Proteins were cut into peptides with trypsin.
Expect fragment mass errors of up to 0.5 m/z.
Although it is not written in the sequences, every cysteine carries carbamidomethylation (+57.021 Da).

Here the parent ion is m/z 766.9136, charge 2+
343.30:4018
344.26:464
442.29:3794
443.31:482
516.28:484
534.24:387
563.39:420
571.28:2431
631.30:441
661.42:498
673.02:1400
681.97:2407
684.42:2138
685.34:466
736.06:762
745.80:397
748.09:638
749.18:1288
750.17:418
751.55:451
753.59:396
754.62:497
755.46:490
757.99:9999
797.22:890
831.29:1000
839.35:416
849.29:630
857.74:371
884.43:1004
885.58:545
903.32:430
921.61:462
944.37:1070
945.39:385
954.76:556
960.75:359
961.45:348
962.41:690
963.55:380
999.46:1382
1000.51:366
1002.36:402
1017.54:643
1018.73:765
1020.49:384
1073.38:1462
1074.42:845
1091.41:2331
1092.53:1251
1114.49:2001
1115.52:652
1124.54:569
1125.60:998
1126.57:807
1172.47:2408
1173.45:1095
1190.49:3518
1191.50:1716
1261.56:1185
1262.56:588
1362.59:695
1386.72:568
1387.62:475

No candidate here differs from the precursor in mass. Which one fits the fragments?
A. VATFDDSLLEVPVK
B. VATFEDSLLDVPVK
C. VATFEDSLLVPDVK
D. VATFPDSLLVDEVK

A, namely VATFDDSLLEVPVK. Ion types: b and y; matched: 19 for A, 11 for B, 8 for C and 10 for D.

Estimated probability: 0.99
Assigned peaks: 343.30 -> y3 | 442.29 -> y4 | 443.31 -> y4 iso1 | 516.28 -> b5-H2O | 534.24 -> b5 | 571.28 -> y5 | 681.97 -> y12++ | 684.42 -> y6 | 685.34 -> y6 iso1 | 757.99 -> parent-H2O++ | 831.29 -> b8-H2O | 849.29 -> b8 | 884.43 -> y8 | 885.58 -> y8 iso1 | 944.37 -> b9-H2O | 945.39 -> b9-H2O iso1 | 962.41 -> b9 | 963.55 -> b9 iso1 | 999.46 -> y9 | 1000.51 -> y9 iso1 | 1073.38 -> b10-H2O | 1074.42 -> b10-H2O iso1 | 1091.41 -> b10 | 1092.53 -> b10 iso1 | 1114.49 -> y10 | 1115.52 -> y10 iso1 | 1172.47 -> b11-H2O | 1173.45 -> b11-H2O iso1 | 1190.49 -> b11 | 1191.50 -> b11 iso1 | 1261.56 -> y11 | 1262.56 -> y11 iso1 | 1362.59 -> y12 | 1386.72 -> b13 | 1387.62 -> b13 iso1